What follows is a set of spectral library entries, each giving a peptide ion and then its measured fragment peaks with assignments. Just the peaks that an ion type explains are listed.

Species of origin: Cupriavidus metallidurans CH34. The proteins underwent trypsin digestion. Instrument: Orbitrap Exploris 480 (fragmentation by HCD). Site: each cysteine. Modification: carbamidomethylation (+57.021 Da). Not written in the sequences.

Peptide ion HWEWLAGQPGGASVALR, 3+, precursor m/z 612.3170
• 155.082 (0.11) internal PG
• 158.093 (0.09) y1-NH3
• 159.092 (0.13) imm(W)
• 175.118 (0.39) y1
• 186.088 (0.14) internal GQ
• 283.142 (0.07) internal GQP
• 316.129 (0.11) internal WE
• 320.137 (0.07) b4++
• 324.145 (0.28) b2
• 414.239 (0.36) y9++
• 435.181 (0.09) b3-H2O
• 453.193 (0.18) b3
• 458.309 (0.09) y4
• 469.266 (0.07) y10-H2O++
• 545.340 (0.20) y5
• 639.270 (0.28) b4
• 673.399 (0.22) y7
• 730.420 (0.71) y8
• 752.349 (0.30) b5
• 795.391 (0.06) a6
• 823.386 (0.12) b6
• 827.473 (1.00) y9
• 880.412 (0.07) b7
• 1008.474 (0.08) b8
Confidence: 0.99

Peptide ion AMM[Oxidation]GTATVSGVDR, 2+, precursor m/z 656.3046
• 158.092 (0.13) y1-NH3
• 175.090 (0.32) a2
• 175.119 (0.47) y1
• 203.085 (0.30) b2
• 205.064 (0.32) internal M[Oxidation]G
• 446.237 (0.14) y4
• 533.270 (0.47) y5
• 632.339 (0.32) y6
• 733.382 (0.55) y7
• 804.425 (0.72) y8
• 905.462 (0.22) y9
• 944.466 (0.17) y10-H2O
• 962.484 (1.00) y10
• 1109.528 (0.14) y11
Confidence: 0.99

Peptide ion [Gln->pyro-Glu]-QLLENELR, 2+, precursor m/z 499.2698
• 175.119 (0.58) y1
• 197.129 (0.48) a2
• 207.113 (0.16) b2-H2O
• 215.139 (0.24) internal LE-CO
• 225.124 (0.11) b2
• 243.134 (0.33) internal LE
• 244.093 (0.13) internal EN
• 288.203 (0.48) y2
• 310.213 (0.19) a3
• 399.229 (0.11) y3-H2O
• 417.245 (0.25) y3
• 514.267 (0.13) y4-NH3
• 531.285 (0.91) y4
• 642.321 (0.28) y5-H2O
• 660.330 (1.00) y5
• 773.405 (0.16) y6
Confidence: 0.99

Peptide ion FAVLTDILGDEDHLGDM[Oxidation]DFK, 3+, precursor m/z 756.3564
• 171.113 (0.05) internal AV
• 185.165 (0.15) internal VL-CO
• 191.118 (0.53) a2
• 201.123 (0.13) internal DI-CO
• 213.160 (0.10) internal VL
• 215.138 (0.05) internal LT
• 217.081 (0.13) internal TD
• 219.113 (1.00) b2
• 229.118 (0.07) internal DI
• 294.181 (0.27) y2
• 312.155 (0.10) internal LTD-H2O
• 318.181 (0.29) b3
• 330.165 (0.34) internal LTD
• 429.234 (0.06) internal VLTD
• 443.249 (0.09) internal LTDI
• 556.242 (0.06) y4
• 664.294 (0.09) y6-CH4SO
• 665.781 (0.06) y12-CH4SO++
• 697.782 (0.08) y12++
• 722.322 (0.06) y13-CH4SO++
• 728.289 (0.16) y6
• 754.322 (0.12) y13++
• 777.380 (0.06) y7-CH4SO
• 810.865 (0.05) y14++
• 841.376 (0.09) y7
• 868.379 (0.04) y15++
• 886.904 (0.04) y16-CH4SO++
• 914.442 (0.06) y8-CH4SO
• 918.904 (0.05) y16++
• 978.433 (0.08) y8
• 1330.552 (0.18) y12-CH4SO
• 1394.553 (0.22) y12
• 1443.637 (0.10) y13-CH4SO
• 1507.640 (0.09) y13
Confidence: 0.99